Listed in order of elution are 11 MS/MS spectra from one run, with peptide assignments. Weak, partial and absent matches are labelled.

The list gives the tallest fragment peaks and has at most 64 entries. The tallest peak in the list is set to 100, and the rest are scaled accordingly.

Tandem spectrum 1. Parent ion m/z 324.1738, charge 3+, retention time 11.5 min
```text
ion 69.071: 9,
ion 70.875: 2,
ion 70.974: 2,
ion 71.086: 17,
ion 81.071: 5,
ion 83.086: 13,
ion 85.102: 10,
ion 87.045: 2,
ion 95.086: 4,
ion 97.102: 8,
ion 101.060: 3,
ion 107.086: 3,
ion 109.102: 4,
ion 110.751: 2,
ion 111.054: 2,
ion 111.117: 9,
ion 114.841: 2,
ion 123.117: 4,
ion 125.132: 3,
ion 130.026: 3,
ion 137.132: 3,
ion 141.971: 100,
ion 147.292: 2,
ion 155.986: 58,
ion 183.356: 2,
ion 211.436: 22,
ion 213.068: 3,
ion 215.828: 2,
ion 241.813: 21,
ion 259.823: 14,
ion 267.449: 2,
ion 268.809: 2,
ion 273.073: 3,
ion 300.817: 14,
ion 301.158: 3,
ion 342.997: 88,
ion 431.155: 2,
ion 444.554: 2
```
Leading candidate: none found

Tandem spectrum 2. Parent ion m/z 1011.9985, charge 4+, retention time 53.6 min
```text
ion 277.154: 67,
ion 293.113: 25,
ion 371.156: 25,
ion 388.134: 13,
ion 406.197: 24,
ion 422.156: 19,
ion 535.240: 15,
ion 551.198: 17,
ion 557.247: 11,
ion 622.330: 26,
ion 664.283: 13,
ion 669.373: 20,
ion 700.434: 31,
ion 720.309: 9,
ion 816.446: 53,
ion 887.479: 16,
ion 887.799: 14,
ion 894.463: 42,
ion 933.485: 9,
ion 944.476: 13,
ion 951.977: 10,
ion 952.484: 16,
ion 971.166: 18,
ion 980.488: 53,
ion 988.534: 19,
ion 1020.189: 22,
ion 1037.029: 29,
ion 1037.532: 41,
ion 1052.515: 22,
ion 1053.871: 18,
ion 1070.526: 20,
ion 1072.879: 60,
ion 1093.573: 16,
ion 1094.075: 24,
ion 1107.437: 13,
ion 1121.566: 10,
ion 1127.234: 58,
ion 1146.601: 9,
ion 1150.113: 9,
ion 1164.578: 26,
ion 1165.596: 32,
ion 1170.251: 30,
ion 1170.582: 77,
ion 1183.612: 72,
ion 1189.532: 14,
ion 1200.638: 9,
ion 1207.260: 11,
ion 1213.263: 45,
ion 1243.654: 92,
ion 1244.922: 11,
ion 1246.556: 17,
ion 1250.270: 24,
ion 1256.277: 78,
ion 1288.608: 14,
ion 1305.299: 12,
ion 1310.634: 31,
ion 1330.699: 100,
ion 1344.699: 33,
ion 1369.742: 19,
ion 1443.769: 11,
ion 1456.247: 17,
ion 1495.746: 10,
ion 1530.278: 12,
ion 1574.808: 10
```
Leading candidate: no confident match

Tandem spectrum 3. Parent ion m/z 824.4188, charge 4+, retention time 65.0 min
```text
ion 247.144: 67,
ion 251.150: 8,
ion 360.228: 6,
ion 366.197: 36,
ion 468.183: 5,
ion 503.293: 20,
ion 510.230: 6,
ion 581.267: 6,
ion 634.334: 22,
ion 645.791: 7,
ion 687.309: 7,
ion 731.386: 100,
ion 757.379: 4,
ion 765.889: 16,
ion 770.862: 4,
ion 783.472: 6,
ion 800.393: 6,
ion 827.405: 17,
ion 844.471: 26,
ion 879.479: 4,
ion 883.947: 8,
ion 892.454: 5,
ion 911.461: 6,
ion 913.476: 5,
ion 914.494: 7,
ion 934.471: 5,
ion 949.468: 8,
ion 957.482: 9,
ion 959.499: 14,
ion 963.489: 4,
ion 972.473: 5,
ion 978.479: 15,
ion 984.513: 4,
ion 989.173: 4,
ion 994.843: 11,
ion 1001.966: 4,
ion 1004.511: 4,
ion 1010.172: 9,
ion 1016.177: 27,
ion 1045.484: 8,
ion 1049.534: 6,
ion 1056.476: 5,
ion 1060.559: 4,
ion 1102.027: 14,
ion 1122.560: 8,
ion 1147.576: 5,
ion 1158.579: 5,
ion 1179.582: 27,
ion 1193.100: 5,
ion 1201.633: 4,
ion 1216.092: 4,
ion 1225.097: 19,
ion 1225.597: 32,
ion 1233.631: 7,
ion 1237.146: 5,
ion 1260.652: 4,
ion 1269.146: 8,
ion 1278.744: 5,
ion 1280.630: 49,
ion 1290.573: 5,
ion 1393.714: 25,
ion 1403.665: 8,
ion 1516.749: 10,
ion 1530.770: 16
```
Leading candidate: unknown

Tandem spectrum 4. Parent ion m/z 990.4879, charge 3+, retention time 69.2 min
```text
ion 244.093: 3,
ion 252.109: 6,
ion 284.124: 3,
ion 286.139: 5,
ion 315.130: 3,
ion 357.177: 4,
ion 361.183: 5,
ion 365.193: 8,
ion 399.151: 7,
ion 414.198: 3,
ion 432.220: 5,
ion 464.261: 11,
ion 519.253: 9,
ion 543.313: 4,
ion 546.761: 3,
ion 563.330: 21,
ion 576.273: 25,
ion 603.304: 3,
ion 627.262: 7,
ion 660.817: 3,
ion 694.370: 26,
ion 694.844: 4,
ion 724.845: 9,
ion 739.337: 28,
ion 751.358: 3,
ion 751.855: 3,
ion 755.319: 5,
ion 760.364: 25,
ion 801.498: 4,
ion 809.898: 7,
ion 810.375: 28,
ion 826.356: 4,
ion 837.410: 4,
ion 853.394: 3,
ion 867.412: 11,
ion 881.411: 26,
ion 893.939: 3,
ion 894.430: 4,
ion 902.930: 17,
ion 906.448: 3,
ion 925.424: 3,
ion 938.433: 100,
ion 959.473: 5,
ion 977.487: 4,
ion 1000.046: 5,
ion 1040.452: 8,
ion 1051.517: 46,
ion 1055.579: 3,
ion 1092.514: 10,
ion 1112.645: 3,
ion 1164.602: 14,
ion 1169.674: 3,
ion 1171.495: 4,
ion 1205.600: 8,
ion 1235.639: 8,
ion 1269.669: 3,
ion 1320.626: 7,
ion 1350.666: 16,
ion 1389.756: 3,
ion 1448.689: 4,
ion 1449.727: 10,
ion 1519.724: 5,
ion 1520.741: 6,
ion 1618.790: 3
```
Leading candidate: no peptide assigned

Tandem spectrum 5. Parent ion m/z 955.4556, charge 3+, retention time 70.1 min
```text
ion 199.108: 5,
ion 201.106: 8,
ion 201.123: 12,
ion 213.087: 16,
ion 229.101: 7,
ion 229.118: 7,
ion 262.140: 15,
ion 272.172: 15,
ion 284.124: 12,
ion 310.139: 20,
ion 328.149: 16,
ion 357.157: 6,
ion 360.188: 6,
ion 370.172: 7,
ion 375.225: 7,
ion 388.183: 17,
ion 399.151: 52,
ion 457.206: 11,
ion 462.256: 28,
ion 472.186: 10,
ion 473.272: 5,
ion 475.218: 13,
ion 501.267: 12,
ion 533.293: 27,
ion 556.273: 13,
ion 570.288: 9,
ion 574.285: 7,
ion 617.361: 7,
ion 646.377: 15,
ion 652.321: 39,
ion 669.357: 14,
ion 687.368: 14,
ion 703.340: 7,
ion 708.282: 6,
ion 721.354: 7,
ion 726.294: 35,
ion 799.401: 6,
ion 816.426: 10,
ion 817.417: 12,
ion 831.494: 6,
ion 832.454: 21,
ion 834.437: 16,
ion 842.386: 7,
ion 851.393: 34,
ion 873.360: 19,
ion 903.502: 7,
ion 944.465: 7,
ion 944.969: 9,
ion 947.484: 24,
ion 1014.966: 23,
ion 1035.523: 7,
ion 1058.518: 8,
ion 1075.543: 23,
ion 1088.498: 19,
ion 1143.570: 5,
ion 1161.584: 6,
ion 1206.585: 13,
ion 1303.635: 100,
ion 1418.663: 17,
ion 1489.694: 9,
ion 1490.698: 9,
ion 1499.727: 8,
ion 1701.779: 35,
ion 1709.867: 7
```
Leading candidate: unknown

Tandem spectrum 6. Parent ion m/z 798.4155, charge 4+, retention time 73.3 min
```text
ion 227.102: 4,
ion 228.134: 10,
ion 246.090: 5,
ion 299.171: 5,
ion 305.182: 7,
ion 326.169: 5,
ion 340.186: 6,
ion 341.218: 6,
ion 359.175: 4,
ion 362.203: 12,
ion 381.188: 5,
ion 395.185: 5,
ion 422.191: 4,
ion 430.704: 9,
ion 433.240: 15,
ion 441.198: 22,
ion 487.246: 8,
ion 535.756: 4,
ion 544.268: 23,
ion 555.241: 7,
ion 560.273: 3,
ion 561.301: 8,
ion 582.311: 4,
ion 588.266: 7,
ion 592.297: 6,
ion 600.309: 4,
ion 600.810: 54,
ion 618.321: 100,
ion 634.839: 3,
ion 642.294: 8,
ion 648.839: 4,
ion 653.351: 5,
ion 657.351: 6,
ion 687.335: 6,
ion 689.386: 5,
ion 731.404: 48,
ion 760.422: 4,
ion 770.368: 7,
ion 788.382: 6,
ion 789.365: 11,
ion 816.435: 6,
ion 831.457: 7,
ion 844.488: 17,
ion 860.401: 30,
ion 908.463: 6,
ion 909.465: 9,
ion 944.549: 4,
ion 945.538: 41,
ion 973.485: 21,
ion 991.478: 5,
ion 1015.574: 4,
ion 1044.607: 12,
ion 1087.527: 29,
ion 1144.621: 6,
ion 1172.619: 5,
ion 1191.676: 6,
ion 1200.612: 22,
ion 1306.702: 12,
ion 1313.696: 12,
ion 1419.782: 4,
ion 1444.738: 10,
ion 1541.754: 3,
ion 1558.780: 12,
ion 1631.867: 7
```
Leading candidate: not identified

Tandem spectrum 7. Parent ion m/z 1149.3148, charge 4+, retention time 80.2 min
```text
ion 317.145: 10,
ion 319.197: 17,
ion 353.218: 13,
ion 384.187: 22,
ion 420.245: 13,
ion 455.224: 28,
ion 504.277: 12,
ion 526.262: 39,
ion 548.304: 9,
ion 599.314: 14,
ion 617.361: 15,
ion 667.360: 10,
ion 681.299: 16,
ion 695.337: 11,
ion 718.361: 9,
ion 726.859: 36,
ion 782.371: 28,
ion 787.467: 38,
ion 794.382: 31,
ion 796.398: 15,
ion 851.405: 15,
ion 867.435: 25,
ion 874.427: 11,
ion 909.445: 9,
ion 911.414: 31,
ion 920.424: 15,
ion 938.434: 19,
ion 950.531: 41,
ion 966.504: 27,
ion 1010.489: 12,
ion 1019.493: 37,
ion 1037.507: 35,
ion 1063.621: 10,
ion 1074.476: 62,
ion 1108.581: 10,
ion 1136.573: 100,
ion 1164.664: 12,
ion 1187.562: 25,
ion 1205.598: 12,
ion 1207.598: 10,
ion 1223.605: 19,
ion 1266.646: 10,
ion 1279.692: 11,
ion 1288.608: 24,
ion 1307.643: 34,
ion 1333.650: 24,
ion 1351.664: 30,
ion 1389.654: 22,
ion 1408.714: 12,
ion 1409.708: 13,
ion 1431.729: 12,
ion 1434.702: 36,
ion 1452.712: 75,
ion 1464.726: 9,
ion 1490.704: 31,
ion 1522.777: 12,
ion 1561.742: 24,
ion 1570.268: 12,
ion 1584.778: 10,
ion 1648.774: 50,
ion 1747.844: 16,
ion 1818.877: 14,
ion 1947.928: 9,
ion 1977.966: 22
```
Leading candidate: no reliable match

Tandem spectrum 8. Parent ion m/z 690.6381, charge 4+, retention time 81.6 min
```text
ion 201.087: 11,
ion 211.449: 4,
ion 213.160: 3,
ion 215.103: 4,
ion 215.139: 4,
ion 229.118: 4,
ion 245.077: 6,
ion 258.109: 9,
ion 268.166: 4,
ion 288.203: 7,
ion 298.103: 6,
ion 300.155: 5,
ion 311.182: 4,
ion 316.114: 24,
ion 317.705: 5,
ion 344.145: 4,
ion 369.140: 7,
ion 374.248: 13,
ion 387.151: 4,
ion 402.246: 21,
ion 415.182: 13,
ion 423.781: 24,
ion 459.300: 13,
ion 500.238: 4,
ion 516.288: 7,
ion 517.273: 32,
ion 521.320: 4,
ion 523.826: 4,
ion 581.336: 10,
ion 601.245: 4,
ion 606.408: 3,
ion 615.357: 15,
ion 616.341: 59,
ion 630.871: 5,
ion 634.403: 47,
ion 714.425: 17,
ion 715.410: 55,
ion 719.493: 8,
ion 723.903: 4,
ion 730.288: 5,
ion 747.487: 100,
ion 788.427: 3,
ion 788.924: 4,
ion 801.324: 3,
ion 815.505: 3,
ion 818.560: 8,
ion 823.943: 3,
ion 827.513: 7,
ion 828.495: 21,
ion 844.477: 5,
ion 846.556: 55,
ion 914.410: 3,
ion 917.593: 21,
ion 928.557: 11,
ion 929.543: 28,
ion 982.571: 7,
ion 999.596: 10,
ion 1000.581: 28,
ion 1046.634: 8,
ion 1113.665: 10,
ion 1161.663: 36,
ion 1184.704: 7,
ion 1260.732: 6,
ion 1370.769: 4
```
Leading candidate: LEPYLLATAARNPHVADVLVEIAQR
Conf.: 0.40
Other candidates: something else 0.60
Ion assignments:
- y6, 715.410
- y7, 828.495
- y13(2+), 723.903
- b5, 616.341
- b15(2+), 823.943
- y5-NH3(2+), 300.155
- a2, 215.139

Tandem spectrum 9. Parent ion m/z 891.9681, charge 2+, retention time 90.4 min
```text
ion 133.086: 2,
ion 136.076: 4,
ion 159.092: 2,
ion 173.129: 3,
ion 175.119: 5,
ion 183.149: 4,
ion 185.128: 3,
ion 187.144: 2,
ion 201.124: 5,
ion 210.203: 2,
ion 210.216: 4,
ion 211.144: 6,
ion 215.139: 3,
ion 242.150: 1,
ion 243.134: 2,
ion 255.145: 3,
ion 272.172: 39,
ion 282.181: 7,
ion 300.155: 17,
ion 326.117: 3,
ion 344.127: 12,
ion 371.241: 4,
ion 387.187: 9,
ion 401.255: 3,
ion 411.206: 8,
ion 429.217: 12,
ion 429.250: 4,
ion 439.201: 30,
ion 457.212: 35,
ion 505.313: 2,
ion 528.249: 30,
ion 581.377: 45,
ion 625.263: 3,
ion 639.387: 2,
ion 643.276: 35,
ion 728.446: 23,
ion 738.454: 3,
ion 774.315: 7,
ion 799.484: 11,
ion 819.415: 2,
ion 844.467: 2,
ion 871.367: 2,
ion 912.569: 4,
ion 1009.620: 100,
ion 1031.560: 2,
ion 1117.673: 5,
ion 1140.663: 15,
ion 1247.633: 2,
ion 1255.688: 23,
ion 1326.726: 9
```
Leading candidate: not identified

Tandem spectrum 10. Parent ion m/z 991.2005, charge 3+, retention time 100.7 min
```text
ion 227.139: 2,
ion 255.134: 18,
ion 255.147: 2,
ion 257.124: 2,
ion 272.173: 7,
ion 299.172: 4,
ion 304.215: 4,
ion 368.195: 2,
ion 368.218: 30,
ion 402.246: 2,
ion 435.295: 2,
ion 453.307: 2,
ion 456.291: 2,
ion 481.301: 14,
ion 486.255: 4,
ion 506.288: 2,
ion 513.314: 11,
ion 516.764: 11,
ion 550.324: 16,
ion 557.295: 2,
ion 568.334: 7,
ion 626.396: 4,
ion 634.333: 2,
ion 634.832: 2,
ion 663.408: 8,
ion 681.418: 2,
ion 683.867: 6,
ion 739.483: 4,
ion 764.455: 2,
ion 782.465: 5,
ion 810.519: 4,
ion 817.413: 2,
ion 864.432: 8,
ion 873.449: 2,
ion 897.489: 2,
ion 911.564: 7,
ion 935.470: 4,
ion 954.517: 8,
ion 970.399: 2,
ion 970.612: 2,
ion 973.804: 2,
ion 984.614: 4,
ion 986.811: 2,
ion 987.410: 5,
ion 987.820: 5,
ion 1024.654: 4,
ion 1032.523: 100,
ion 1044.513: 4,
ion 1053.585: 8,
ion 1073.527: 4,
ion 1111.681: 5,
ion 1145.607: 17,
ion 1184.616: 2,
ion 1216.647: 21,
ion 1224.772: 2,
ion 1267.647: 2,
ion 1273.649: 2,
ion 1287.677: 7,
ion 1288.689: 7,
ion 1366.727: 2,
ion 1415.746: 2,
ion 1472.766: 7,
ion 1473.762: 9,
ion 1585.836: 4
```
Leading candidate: no reliable match

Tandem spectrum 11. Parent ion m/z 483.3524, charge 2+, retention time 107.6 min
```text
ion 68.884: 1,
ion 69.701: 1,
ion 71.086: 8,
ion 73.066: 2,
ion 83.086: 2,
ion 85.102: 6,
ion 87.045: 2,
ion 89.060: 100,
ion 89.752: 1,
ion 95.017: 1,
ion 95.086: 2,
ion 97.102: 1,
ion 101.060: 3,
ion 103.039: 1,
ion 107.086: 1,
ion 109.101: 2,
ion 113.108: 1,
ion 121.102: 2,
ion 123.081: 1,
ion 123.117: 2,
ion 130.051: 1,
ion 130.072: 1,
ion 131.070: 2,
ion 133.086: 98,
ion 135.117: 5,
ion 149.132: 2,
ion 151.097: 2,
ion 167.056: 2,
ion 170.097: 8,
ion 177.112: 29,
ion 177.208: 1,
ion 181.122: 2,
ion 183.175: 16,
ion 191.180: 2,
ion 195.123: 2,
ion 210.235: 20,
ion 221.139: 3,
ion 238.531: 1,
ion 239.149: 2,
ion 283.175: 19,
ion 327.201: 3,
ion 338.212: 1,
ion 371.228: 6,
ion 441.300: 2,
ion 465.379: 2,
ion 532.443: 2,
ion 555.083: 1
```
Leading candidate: no confident match

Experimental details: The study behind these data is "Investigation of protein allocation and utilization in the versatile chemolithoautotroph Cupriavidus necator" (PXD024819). Sample organism: Cupriavidus necator H16. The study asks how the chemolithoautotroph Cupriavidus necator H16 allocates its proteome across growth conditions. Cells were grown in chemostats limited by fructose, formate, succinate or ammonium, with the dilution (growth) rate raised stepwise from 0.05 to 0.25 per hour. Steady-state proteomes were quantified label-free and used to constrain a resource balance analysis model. Sample details: strain: H16 (DSM 428); genome: GCA_000009285.2; material: whole cells; setting: chemostat steady state; medium: minimal medium, ammonium limitation (fructose carbon source); dilution rate: 0.20 per hour. For digestion, trypsin was used. Measured on Q Exactive HF (HCD).